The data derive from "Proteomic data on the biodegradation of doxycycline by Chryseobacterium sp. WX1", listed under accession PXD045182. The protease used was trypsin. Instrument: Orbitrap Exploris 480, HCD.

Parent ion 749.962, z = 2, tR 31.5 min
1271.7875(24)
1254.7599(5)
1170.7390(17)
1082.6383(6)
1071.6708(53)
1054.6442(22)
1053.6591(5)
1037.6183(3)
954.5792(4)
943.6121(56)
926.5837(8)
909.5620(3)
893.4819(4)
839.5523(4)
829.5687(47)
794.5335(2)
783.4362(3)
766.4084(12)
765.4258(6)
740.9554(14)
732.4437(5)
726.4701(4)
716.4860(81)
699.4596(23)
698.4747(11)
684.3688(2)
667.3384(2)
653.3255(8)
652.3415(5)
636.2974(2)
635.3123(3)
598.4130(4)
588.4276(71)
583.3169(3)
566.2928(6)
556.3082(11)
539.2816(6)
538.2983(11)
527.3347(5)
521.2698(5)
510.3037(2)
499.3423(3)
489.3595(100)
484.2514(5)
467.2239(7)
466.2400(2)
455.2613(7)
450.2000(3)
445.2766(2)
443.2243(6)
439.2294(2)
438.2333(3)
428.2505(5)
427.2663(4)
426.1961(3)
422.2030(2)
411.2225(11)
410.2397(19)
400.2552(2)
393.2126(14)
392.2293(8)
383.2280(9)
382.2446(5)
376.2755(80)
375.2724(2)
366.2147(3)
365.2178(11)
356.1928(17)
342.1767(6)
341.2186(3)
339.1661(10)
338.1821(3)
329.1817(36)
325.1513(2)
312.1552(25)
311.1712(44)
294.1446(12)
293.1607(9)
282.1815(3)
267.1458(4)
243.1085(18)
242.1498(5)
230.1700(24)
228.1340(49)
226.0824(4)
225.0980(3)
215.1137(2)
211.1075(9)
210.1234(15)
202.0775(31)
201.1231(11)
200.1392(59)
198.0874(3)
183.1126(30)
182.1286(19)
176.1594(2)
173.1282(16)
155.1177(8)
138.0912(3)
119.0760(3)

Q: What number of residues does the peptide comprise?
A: Its length is 11 residues.

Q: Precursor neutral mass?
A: Taking the proton mass 1.00728 off the m/z and then multiplying by 2 gives 1497.909 Da.

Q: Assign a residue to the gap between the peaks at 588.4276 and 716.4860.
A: That is a gap of 128.0584, so it matches glutamine (Q) (residue mass 128.0586).

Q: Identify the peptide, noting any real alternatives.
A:
1. QVTVQNLQVLK(+229.16) (confidence 99%)

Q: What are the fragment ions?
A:
173.1282	VT-CO internal
183.1126	VT-H2O internal
200.1392	a2
201.1231	VT internal
210.1234	b2-H2O
211.1075	b2-NH3
215.1137	QN-CO internal
228.1340	b2
230.1700	cleaved tag
242.1498	LQ internal
243.1085	QN internal
311.1712	b3-H2O
312.1552	b3-NH3
329.1817	b3
341.2186	LQV internal
342.1767	VQN internal
356.1928	QNL internal
376.2755	y1
400.2552	a4
410.2397	b4-H2O
411.2225	b4-NH3
428.2505	b4
443.2243	TVQN internal
455.2613	VQNL internal
484.2514	QNLQ internal
489.3595	y2
538.2983	b5-H2O
539.2816	b5-NH3
556.3082	b5
588.4276	y3
652.3415	b6-H2O
653.3255	b6-NH3
698.4747	y4-H2O
699.4596	y4-NH3
716.4860	y4
740.9554	parent-H2O 2+
765.4258	b7-H2O
766.4084	b7-NH3
783.4362	b7
829.5687	y5
893.4819	b8-H2O
926.5837	y6-NH3
943.6121	y6
1054.6442	y7-NH3
1071.6708	y7
1170.7390	y8
1254.7599	y9-NH3
1271.7875	y9

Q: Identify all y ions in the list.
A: y1, y2, y3, y4, y5, y6, y7, y8 and y9.

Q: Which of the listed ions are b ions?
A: b2, b3, b4, b5 and b7.

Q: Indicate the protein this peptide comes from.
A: Large ribosomal subunit protein uL3 (rplC, A0A1Z3W7B3, Chryseobacterium indologenes), residues 170 to 180 (not unique: other genes encoding it, 1).